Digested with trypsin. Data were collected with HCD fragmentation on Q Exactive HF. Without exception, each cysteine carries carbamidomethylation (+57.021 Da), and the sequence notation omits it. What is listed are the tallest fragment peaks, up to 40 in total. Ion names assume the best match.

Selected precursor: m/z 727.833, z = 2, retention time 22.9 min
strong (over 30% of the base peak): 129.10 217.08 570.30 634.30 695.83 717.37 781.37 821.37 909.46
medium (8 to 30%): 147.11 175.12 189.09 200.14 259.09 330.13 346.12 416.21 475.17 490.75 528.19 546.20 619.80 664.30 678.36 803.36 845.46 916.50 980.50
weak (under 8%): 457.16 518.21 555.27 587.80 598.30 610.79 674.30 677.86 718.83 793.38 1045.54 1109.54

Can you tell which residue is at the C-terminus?
Arginine [R].

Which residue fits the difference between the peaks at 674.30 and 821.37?
Peak-to-peak difference 147.07; matches phenylalanine (F), residue mass 147.07.

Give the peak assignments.
175.12 is y1 +R; 634.30 is y5; 781.37 is y6 +F; 909.46 is y7 +K; 980.50 is y8 +A; 490.75 is y8²⁺; 1109.54 is y9 +E; 555.27 is y9²⁺; 619.80 is y10²⁺ +E; 217.08 is b2 +SE; 346.12 is b3 +E; 475.17 is b4 +E; 546.20 is b5 +A; 674.30 is b6 +K; 821.37 is b7 +F; 570.30 is y5-CH4SO; 717.37 is y6-CH4SO; 845.46 is y7-CH4SO; 916.50 is y8-CH4SO; 1045.54 is y9-CH4SO; 587.80 is y10-CH4SO²⁺; 610.79 is y10-H2O²⁺; 457.16 is b4-H2O; 528.19 is b5-H2O; 803.36 is b7-H2O; 189.09 is a2; 518.21 is a5; 793.38 is a7; 695.83 is parent-CH4SO²⁺; 718.83 is parent-H2O²⁺; 200.14 is AK internal; 259.09 is EE internal; 330.13 is EEA internal

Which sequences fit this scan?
{"SEEEAKFPTM(ox)NR": "very high"}

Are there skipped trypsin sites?
1: after K6.

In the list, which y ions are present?
y1, y5, y6, y7, y8, y9 and y10.

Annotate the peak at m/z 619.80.
Peak at m/z 619.80, assigned y10²⁺: the last 10 residues (EEAKFPTMNR), charge 2+.

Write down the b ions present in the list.
b2, b3, b4, b5, b6 and b7.